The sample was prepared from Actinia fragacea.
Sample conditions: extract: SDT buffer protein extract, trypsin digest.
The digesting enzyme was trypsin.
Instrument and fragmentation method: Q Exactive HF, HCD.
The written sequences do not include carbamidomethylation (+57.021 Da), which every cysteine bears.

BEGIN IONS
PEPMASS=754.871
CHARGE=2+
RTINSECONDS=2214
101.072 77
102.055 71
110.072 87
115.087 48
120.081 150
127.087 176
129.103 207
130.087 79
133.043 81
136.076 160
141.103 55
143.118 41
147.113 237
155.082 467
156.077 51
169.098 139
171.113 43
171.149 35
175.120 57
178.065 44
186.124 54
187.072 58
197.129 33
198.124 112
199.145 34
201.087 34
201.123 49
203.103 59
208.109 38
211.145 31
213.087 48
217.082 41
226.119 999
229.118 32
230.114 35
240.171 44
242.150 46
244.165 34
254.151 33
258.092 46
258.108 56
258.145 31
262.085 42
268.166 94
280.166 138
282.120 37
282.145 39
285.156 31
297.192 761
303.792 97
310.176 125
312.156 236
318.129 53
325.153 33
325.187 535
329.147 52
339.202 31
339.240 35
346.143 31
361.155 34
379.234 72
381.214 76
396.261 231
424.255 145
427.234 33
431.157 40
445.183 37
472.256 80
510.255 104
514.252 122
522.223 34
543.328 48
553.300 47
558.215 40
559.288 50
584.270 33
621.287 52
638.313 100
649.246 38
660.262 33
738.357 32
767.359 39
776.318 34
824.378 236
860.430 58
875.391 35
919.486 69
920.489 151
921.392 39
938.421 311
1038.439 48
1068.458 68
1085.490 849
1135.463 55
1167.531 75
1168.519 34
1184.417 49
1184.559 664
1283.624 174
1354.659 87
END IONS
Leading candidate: GPAVVFNGEQEAYK
Confidence: 0.99
Formula: C68H101N17O22 | Monoisotopic mass: 1507.7307 Da | Backbone bonds with an ion: 12 of 13 | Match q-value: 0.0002 | Protein match: dihydroxy-acid dehydratase (LOC116304635, A0A6P8IVZ7) | Location: 404-417 | Order taken from the database: G1-P2
Peak labels:
* 101.07 = imm Q
* 102.06 = imm E
* 120.08 = imm F
* 127.09 = a2
* 129.10 = y1-H2O
* 130.09 = y1-NH3
* 136.08 = imm Y
* 141.10 = int(PA-CO)
* 143.12 = int(AV-CO)
* 147.11 = y1
* 155.08 = b2
* 169.10 = int(PA)
* 171.11 = int(AV)
* 171.15 = int(VV-CO)
* 187.07 = int(GE)
* 198.12 = a3
* 199.15 = int(VV)
* 201.09 = int(EA)
* 208.11 = b3-H2O
* 226.12 = b3
* 230.11 = int(EQ-CO)
* 258.11 = int(EQ)
* 268.17 = int(PAV)
* 297.19 = a4
* 310.18 = y2
* 325.19 = b4
* 329.15 = int(QEA)
* 381.21 = y3
* 396.26 = a5
* 424.26 = b5
* 510.26 = y4
* 584.27 = y10-NH3^2+
* 621.29 = y5-NH3
* 638.31 = y5
* 767.36 = y6
* 824.38 = y7
* 921.39 = y8-NH3
* 938.42 = y8
* 1068.46 = y9-NH3
* 1085.49 = y9
* 1167.53 = y10-NH3
* 1184.56 = y10
* 1283.62 = y11
* 1354.66 = y12